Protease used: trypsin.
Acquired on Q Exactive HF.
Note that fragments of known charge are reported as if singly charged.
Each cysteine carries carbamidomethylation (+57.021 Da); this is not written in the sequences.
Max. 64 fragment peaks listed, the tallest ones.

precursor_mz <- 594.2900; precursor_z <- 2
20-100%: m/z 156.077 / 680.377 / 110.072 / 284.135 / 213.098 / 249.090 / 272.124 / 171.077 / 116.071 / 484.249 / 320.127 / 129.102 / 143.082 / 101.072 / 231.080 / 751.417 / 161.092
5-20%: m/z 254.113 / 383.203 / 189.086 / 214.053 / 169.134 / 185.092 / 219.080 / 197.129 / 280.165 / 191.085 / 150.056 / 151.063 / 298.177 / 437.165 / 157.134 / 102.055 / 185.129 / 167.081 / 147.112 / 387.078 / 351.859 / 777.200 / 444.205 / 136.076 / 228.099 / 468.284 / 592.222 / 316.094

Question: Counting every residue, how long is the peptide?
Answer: It has 12 residues.

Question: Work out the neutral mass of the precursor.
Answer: 1186.565 Da [(m/z − 1.00728) × 2].

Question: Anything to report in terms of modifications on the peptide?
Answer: Yes, it carries oxidation on M4.

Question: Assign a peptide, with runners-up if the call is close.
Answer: STTM(+15.99)APVTVAGH - confident, 99%

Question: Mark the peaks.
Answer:
imm. H: 110.07
y1: 156.08
a2: 161.09
int. PV-CO: 169.13
b2-H2O: 171.08
b2: 189.09
int. M(+15.99)A-CO: 191.09
int. PV: 197.13
y2: 213.10
int. M(+15.99)A: 219.08
int. TM(+15.99)-H2O: 231.08
int. TM(+15.99): 249.09
b3-H2O: 272.12
int. PVT-H2O: 280.17
y3: 284.14
int. PVT: 298.18
int. TM(+15.99)A: 320.13
y4: 383.20
b4: 437.17
b5-CH4SO: 444.21
int. PVTVA: 468.28
y5: 484.25
y7: 680.38
y8: 751.42

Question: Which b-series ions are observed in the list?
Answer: b2 and b4.

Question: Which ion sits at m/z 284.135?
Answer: At m/z 284.135: y3, corresponding to the last 3 residues (AGH), charge 1+.

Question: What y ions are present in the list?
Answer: y1, y2, y3, y4, y5, y7 and y8.

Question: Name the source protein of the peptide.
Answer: Membrane protein (H16_A0993, Q0KCY5), residues 215 to 226.